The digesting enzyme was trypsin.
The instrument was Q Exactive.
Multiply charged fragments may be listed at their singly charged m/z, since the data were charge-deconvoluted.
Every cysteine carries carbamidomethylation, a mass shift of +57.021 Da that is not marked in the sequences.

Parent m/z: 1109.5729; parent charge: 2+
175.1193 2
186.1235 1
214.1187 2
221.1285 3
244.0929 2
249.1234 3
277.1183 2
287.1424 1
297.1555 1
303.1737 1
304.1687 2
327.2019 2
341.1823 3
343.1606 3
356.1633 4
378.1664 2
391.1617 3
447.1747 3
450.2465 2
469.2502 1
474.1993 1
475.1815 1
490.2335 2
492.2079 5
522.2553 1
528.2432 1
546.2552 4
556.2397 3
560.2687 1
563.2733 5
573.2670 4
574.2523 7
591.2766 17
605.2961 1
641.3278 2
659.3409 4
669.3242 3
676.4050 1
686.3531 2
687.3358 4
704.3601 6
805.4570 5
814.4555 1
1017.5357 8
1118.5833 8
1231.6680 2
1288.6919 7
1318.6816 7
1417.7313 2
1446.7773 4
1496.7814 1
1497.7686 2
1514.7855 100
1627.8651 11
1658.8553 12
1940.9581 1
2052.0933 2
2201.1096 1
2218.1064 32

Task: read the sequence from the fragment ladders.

The precursor, m/z 1109.5729 with charge state 2+, has neutral mass 2217.131 Da.

y series, read from the C-terminus, beginning at water plus a proton (19.018):
y1 175.1193: +156.1015 = R
y2 303.1737: +128.0544 = Q
y3 450.2465: +147.0728 = F
y 805.4570: +355.2105 = an unassigned stretch
y 1017.5357: +212.0787 = a gap that may be D + P (this step gives no order)
y 1118.5833: +101.0476 = T
y 1231.6680: +113.0847 = L/I
y 1288.6919: +57.0239 = G
y 1417.7313: +129.0394 = E
y 1514.7855: +97.0542 = P
y 1627.8651: +113.0796 = L/I
Remainder from the last y ion to MH+: 590.27 = an unassigned stretch

b-ion series, N-terminus onward, starting at 1.007 (a proton):
b2 249.1234: +248.1161 = a gap that may be F + T (this step gives no order)
b3 378.1664: +129.0430 = E
b4 492.2079: +114.0415 = N
b5 591.2766: +99.0687 = V
b6 704.3601: +113.0835 = L/I

Together the steps give [248.1161 Da]ENVLPEGLT[212.0787 Da][355.2105 Da]FQR, with each open stretch written as its mass. L stands for leucine or isoleucine, which have the same mass.

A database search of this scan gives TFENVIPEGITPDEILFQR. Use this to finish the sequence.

TF accounts for the 248.1161 gap (calc. 248.116).
PD accounts for the 212.0787 gap (calc. 212.080).
EIL accounts for the 355.2105 gap (calc. 355.211).
Total: 2217.132 Da calculated, 2217.131 Da from the precursor.

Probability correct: 99%
Explained peaks: 175.1193 [y1], 303.1737 [y2], 450.2465 [y3], 805.4570 [y6], 1017.5357 [y8], 1118.5833 [y9], 1231.6680 [y10], 1288.6919 [y11], 1417.7313 [y12], 1514.7855 [y13], 1627.8651 [y14], 249.1234 [b2], 378.1664 [b3], 492.2079 [b4], 591.2766 [b5], 704.3601 [b6], 1496.7814 [y13-H2O], 1497.7686 [y13-NH3], 474.1993 [b4-H2O], 475.1815 [b4-NH3], 573.2670 [b5-H2O], 574.2523 [b5-NH3], 686.3531 [b6-H2O], 687.3358 [b6-NH3], 221.1285 [a2], 186.1235 [internal NV-CO], 214.1187 [internal NV], 244.0929 [internal EN], 277.1183 [internal FE], 327.2019 [internal NVI], 343.1606 [internal ENV], 391.1617 [internal FEN]